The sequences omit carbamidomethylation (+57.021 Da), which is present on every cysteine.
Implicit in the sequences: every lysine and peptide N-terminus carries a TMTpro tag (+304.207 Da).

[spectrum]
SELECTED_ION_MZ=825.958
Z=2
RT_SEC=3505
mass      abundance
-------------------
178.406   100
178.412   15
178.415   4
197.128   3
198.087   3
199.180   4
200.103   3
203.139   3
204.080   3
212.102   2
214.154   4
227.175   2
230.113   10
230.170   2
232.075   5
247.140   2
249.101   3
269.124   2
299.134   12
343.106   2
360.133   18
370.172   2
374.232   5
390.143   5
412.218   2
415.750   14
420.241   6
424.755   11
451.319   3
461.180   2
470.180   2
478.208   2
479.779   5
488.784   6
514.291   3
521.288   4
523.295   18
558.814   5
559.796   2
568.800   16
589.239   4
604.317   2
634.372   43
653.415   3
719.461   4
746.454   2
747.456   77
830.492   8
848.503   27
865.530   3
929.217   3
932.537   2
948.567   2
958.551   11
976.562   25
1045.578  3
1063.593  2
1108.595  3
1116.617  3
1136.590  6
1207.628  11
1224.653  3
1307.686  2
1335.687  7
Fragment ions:
b4+ 747.46
b3+ 634.37
b5+ 848.50
b6+ 976.56
internal QCA 360.13
b8+ 1207.63
b6-H2O+ 958.55
b5-H2O+ 830.49
b9+ 1335.69
b7+ 1136.59
b1+ 420.24
internal TQC 390.14
b2+ 521.29
a4+ 719.46
y2+ 203.14
a7+ 1108.60
internal TQCA 461.18
a6+ 948.57
a9+ 1307.69
Best candidate: DTLITQCAQILA
Confidence: 0.99
Formula: C65[13C]7H124N16[15N]2O23S; Bonds covered: 10 of 11; From protein: Protein transport protein Sec24C (SEC24C, P53992); Position in protein: 869-880; Precursor neutral mass: 1649.901 Da; Order taken from the database: L11-A12

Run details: The sample under study is from Homo sapiens. Digestion enzyme: trypsin. Fragmentation: HCD; instrument: Orbitrap Fusion Lumos.